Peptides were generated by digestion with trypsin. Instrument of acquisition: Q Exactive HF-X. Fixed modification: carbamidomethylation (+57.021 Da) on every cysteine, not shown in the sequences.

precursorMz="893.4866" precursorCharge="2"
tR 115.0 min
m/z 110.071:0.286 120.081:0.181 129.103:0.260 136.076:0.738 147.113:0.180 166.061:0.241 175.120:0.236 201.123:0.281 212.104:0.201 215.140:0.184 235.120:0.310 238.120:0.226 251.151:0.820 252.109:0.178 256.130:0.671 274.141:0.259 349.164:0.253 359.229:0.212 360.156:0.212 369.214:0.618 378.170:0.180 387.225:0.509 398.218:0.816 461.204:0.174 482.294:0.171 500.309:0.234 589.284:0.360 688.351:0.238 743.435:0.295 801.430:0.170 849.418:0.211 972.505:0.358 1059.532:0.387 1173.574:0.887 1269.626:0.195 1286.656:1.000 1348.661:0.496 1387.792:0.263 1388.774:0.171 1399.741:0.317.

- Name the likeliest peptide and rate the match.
  ATTLLINSGNIVNWNR, probability 0.99

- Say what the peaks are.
  1286.656 (y11) | 1173.574 (y10) | 256.130 (b3-H2O) | 369.214 (b4-H2O) | 387.225 (b4) | 1059.532 (y9) | 589.284 (y4) | 972.505 (y8) | 1399.741 (y12) | 274.141 (b3) | 688.351 (y5) | 175.120 (y1) | 500.309 (b5) | 359.229 (a4) | 1269.626 (y11-NH3) | 215.140 (int(TL)) | 482.294 (b5-H2O) | 801.430 (y6)

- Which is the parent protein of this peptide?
  GCS light chain (DPMN_177925, A0A9D4E9M4, Dreissena polymorpha), residues 11 to 26.

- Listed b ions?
  b3, b4 and b5.

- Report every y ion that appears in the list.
  y1, y4, y5, y6, y8, y9, y10, y11 and y12.